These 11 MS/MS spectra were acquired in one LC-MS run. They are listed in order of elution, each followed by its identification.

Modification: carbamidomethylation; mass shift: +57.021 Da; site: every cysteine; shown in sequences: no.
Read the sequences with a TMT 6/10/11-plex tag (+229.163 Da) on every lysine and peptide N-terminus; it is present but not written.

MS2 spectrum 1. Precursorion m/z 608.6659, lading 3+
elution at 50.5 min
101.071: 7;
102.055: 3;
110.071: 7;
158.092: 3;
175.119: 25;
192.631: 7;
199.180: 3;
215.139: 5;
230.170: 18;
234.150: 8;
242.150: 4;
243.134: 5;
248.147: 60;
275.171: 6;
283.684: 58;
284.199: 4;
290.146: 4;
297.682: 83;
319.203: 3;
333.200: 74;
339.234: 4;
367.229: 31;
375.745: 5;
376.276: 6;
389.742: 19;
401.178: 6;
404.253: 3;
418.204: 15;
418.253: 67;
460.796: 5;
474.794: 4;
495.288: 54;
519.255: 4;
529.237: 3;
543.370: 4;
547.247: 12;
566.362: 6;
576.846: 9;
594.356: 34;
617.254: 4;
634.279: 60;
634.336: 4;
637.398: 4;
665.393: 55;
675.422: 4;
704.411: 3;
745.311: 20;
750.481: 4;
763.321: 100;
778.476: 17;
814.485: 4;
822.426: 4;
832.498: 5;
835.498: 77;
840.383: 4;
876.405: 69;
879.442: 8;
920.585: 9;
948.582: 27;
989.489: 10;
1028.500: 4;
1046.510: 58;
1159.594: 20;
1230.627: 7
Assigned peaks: 763.321 [y6], 297.682 [b3^2], 835.498 [b6], 333.200 [b4^2], 876.405 [y7], 418.253 [b6^2], 248.147 [b2^2], 634.279 [y5], 1046.510 [y9], 665.393 [b4], 495.288 [b2], 594.356 [b3], 367.229 [b1], 948.582 [b7], 175.119 [y1], 745.311 [y6-18], 1159.594 [y10], 389.742 [b5^2], 230.170 [cleaved tag], 778.476 [b5], 418.204 [y3], 547.247 [y4], 989.489 [y8], 920.585 [a7], 101.071 [immonium Q], 1230.627 [y11], 110.071 [immonium H], 401.178 [y3-17], 566.362 [a3], 243.134 [int(IE)], 215.139 [int(IE-28)], 242.150 [int(ALG)], 750.481 [a5], 474.794 [b7^2], 284.199 [int(VAL)], 1028.500 [y9-18], 637.398 [a4], 617.254 [y5-17], 339.234 [a1], 290.146 [y2], 158.092 [y1-17], 529.237 [y4-18], 102.055 [immonium E]
Assignment: HQVALGLIESEQDR, 0.99
Molecular formula: C75[13C]4H131N22[15N]O26

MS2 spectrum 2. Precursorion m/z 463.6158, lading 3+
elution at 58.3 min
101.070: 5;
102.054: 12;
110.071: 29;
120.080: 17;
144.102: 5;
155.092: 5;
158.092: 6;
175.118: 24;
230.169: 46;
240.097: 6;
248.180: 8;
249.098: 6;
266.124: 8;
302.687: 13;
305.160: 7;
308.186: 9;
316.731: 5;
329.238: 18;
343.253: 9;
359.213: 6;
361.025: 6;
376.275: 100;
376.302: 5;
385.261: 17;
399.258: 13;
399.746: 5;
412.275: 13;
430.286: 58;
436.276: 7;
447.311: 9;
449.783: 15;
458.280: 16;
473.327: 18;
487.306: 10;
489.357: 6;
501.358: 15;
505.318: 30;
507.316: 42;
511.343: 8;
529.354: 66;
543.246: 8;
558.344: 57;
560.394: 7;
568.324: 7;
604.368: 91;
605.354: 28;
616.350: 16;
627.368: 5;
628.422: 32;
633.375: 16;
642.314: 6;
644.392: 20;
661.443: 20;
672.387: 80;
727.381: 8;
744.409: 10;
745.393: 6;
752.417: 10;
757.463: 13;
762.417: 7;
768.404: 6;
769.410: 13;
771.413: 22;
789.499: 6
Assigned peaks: 376.275 [y1], 604.368 [y3], 672.387 [b4], 430.286 [b2], 558.344 [b3], 230.169 [cleaved tag], 507.316 [y2], 644.392 [a4], 329.238 [b1], 412.275 [b2-18], 302.687 [y3^2], 101.070 [immonium Q]
Assignment: VTQNLPMK, 0.99
Molecular formula: C56[13C]8H111N13[15N]2O16S

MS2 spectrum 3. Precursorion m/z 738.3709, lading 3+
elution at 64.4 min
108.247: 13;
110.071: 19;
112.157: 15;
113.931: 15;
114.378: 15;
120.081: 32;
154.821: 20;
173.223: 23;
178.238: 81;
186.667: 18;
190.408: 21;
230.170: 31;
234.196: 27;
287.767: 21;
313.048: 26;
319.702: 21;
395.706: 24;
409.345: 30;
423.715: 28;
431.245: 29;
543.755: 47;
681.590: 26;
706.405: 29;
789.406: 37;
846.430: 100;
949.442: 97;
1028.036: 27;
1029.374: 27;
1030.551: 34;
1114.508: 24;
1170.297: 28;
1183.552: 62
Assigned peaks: 846.430 [b7], 949.442 [y8], 1183.552 [y10], 543.755 [y9^2], 789.406 [b6], 1030.551 [b9], 120.081 [immonium F], 230.170 [cleaved tag], 431.245 [b2], 110.071 [immonium H]
Assignment: SNPGGFGIAPHCLDEGTVR, 0.90
Molecular formula: C92[13C]4H150N27[15N]O30S

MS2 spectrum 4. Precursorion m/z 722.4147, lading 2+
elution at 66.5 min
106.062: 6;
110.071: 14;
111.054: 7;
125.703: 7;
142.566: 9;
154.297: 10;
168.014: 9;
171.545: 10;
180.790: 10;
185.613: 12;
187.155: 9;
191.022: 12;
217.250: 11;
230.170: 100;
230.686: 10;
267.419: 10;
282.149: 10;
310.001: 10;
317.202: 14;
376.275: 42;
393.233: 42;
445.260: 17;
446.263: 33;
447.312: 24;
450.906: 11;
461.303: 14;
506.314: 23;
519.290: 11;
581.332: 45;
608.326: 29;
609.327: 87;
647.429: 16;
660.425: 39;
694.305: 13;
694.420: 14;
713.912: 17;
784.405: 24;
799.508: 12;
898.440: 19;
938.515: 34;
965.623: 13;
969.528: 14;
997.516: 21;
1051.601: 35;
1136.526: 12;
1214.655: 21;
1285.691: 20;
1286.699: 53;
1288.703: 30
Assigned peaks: 230.170 [cleaved tag], 376.275 [y1], 393.233 [b1], 660.425 [y4], 1051.601 [y7], 938.515 [y6], 784.405 [b4], 447.312 [y2], 506.314 [b2], 997.516 [b6], 898.440 [b5], 713.912 [precursor-17^2], 969.528 [a6]
Assignment: YIYDNVAK, 0.99
Molecular formula: C62[13C]8H108N12[15N]2O18

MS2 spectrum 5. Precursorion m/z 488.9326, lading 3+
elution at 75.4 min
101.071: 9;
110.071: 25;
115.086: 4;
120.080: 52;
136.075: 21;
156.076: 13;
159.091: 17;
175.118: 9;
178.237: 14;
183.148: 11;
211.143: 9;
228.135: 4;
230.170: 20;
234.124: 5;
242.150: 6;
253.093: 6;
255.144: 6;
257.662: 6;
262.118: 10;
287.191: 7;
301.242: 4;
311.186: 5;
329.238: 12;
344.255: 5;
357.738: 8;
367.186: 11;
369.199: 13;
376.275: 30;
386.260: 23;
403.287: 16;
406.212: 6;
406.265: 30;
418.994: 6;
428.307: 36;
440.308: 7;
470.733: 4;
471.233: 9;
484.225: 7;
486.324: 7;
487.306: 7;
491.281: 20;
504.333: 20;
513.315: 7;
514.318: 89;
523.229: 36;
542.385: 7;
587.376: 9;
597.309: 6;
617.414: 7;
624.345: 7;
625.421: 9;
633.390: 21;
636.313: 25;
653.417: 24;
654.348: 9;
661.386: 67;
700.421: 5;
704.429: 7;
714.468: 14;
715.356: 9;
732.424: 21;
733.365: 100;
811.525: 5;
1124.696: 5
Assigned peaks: 733.365 [y6], 514.318 [b3], 661.386 [b4], 120.080 [immonium F], 523.229 [y4], 636.313 [y5], 386.260 [b2], 633.390 [a4], 732.424 [b5], 230.170 [cleaved tag], 367.186 [y6^2], 183.148 [int(PL-28)], 262.118 [y4^2], 175.118 [y1], 101.071 [immonium Q], 211.143 [int(PL)], 715.356 [y6-18], 704.429 [a5], 486.324 [a3], 287.191 [b1], 228.135 [int(VQ)]
Assignment: GVQFAPLSTCR, 0.99
Molecular formula: C61[13C]4H106N17[15N]O18S

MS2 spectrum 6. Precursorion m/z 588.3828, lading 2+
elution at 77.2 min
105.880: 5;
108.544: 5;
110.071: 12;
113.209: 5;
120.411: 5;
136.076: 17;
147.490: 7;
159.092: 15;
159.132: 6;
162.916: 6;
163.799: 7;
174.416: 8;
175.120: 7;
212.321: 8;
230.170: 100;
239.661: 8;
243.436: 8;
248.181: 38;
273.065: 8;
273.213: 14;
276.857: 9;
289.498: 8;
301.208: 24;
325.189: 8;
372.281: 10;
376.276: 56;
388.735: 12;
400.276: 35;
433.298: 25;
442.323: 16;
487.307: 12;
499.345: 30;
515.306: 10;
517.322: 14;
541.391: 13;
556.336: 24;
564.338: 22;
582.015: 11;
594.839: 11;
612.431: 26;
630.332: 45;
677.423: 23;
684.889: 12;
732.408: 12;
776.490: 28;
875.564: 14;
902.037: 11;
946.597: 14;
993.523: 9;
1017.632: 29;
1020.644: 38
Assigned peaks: 230.170 [cleaved tag], 376.276 [y1], 400.276 [b2], 499.345 [b3], 776.490 [y5], 612.431 [b4], 433.298 [y2], 301.208 [b1], 677.423 [y4], 564.338 [y3], 875.564 [y6], 273.213 [a1], 372.281 [a2]
Assignment: AVVLMGK, 0.99
Molecular formula: C48[13C]8H100N10[15N]2O12S

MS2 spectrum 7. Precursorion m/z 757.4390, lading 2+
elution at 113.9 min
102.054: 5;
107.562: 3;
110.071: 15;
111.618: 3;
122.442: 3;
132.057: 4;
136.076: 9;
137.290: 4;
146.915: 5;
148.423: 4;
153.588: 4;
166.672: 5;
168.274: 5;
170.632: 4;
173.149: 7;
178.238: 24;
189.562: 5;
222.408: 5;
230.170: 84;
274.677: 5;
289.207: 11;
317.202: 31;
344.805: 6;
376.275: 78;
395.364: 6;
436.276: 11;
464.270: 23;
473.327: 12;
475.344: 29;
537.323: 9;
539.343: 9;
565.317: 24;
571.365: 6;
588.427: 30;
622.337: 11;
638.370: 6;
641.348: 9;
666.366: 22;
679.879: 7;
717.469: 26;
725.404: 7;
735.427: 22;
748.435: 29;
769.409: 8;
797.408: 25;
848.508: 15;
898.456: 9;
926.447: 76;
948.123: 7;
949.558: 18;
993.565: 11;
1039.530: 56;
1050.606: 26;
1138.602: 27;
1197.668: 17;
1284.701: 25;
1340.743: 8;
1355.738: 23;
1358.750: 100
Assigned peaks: 230.170 [cleaved tag], 376.275 [y1], 926.447 [b6], 1039.530 [b7], 317.202 [b1], 588.427 [y3], 475.344 [y2], 748.435 [precursor-18^2], 1138.602 [b8], 717.469 [y4], 1050.606 [y7], 797.408 [b5], 565.317 [b3], 464.270 [b2], 666.366 [b4], 949.558 [y6], 1197.668 [y8], 848.508 [y5], 436.276 [a2], 289.207 [a1], 898.456 [a6], 537.323 [a3], 769.409 [a5], 638.370 [a4], 102.054 [immonium E]
Assignment: SFTTMELVK, 0.99
Molecular formula: C63[13C]8H118N12[15N]2O19S

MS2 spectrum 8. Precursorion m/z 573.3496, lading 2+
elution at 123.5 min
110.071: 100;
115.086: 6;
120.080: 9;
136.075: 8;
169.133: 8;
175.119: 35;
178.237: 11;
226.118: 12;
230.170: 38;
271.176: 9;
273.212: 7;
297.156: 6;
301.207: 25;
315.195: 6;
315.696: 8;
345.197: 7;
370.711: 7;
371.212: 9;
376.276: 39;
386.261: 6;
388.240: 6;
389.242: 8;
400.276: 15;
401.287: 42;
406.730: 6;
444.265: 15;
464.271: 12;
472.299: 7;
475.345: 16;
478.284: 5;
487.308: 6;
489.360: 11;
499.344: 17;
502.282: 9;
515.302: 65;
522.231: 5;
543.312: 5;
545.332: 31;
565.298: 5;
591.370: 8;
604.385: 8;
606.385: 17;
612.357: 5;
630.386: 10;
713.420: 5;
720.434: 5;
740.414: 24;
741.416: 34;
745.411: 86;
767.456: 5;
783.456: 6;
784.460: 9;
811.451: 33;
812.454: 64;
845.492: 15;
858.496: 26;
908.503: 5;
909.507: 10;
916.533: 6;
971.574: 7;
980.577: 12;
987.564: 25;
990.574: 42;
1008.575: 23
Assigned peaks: 745.411 [b5], 401.287 [y3], 230.170 [cleaved tag], 175.119 [y1], 858.496 [b6], 301.207 [b1], 499.344 [b3], 400.276 [b2], 845.492 [y7], 630.386 [b4], 271.176 [y2-17], 971.574 [b7], 273.212 [a1]
Assignment: AVVMDLLR, 0.99
Molecular formula: C48[13C]4H93N12[15N]O13S

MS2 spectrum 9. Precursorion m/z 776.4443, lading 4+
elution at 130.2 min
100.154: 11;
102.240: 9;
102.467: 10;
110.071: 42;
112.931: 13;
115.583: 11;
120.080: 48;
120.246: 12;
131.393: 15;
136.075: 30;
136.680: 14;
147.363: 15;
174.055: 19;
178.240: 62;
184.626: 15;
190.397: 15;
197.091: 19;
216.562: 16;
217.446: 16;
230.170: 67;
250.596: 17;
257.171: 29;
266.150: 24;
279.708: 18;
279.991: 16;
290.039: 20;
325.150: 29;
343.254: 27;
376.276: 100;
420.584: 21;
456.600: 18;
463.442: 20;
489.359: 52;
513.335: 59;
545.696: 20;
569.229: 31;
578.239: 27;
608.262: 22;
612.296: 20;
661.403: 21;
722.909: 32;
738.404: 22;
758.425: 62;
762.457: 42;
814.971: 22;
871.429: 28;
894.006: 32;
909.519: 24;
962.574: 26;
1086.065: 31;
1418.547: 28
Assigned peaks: 376.276 [y1], 230.170 [cleaved tag], 758.425 [b13^2], 489.359 [y2], 110.071 [immonium H], 894.006 [b16^2], 722.909 [b12^2], 962.574 [y7], 814.971 [b14^2]
Assignment: EVANAVVHPLGQALGTPSVAGSESLLK, 0.90
Molecular formula: C132[13C]8H234N34[15N]2O42

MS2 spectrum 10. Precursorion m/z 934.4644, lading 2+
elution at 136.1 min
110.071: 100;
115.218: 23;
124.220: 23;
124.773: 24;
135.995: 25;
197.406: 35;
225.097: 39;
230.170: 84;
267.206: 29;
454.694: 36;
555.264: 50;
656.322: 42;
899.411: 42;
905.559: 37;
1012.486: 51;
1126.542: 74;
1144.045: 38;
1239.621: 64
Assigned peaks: 110.071 [immonium H], 230.170 [cleaved tag], 1126.542 [b8], 1239.621 [b9], 1012.486 [b7], 899.411 [b6], 225.097 [int(HS)]
Assignment: ACYSSTLNLLHSLC, 0.90
Molecular formula: C77[13C]4H131N20[15N]O25S2

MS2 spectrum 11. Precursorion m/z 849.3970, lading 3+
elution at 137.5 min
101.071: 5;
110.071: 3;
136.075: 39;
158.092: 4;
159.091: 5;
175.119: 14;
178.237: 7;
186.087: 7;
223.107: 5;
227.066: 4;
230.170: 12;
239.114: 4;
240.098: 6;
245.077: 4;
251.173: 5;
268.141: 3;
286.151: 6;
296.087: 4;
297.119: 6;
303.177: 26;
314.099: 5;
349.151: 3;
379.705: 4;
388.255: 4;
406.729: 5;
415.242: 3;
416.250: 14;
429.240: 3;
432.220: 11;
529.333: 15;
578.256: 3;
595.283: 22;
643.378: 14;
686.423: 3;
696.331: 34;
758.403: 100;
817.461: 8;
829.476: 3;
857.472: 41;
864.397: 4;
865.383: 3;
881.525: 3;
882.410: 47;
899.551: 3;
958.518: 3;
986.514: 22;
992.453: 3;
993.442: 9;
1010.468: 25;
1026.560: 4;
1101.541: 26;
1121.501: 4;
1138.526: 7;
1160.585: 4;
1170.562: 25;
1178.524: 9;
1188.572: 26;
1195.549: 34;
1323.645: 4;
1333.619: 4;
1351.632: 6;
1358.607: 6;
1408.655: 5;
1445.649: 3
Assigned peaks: 758.403 [b4], 882.410 [y6], 857.472 [b5], 136.075 [immonium Y], 1195.549 [y9], 696.331 [y5], 1101.541 [b7], 303.177 [y2], 1188.572 [b8], 1170.562 [b8-18], 1010.468 [y7], 595.283 [y4], 986.514 [b6], 529.333 [b2], 643.378 [b3], 175.119 [y1], 416.250 [b1], 230.170 [cleaved tag], 432.220 [y3], 993.442 [y7-17], 1178.524 [y9-17], 1138.526 [y8], 186.087 [int(GQ)], 286.151 [y2-17], 1351.632 [b9], 1358.607 [y10], 101.071 [immonium Q], 159.091 [immonium W], 1408.655 [b10], 388.255 [a1], 1333.619 [b9-18], 864.397 [y6-18], 1121.501 [y8-17], 1160.585 [a8], 1323.645 [a9], 245.077 [int(ED)], 227.066 [int(ED-18)], 158.092 [y1-17], 992.453 [y7-18], 1445.649 [y11], 865.383 [y6-17], 578.256 [y4-17], 829.476 [a5], 349.151 [int(YGQ)], 958.518 [a6]
Assignment: WINDVEDSYGQQWTYEQR, 0.99
Molecular formula: C111[13C]4H161N28[15N]O37

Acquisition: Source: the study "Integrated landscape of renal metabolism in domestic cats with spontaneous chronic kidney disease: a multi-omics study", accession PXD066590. The sample under study is from Felis catus. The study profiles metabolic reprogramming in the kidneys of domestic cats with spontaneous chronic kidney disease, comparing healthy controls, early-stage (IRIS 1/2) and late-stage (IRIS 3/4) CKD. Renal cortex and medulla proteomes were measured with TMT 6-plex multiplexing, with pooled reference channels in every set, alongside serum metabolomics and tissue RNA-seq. Recorded for this sample: material: kidney medulla. Digest: trypsin. The experiment used Orbitrap Fusion Lumos as its mass spectrometer.